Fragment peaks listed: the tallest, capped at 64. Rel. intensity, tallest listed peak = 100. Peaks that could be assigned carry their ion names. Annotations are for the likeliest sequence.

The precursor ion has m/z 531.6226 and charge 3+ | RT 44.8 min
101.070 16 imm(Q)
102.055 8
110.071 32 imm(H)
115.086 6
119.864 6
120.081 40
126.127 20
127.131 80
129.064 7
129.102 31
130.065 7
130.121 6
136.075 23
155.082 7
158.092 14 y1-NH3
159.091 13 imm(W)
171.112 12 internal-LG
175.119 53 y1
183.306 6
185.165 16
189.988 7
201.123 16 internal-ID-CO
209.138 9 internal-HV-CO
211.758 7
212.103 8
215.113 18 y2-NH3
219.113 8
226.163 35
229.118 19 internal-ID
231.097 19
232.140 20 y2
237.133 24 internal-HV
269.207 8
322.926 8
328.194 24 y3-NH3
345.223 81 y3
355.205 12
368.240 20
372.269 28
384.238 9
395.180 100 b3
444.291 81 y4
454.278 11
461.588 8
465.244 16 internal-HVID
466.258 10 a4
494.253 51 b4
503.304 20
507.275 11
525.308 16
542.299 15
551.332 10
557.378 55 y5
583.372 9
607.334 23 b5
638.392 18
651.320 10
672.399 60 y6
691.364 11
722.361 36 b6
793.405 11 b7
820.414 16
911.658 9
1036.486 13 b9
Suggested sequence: AWHVIDAQDLVLGR
Match confidence: confident, 99%
Formula: C72H113N21O20 | Error: -0.7 ppm | Intensity explained: 58% | Bonds covered: 11 of 13 | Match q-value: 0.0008 | Protein: Large ribosomal subunit protein uL13 (rplM, A0AA45L3P1) | Precursor neutral mass: 1591.846 Da | Residues whose order the peaks leave open: A1-H3

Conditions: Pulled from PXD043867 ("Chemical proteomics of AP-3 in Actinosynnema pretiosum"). Source species: Actinosynnema pretiosum. Recorded for this sample: strain: ATCC 31280; material: mycelium cell lysate; genotype: wild type; extract: photoaffinity probe pull-down, streptavidin enrichment; tmt mix: dead-YNE control probe (126) and QG-YNE AP-3 probe (127). Digestion protease: trypsin. Recorded with HCD fragmentation (instrument: Orbitrap Fusion Lumos).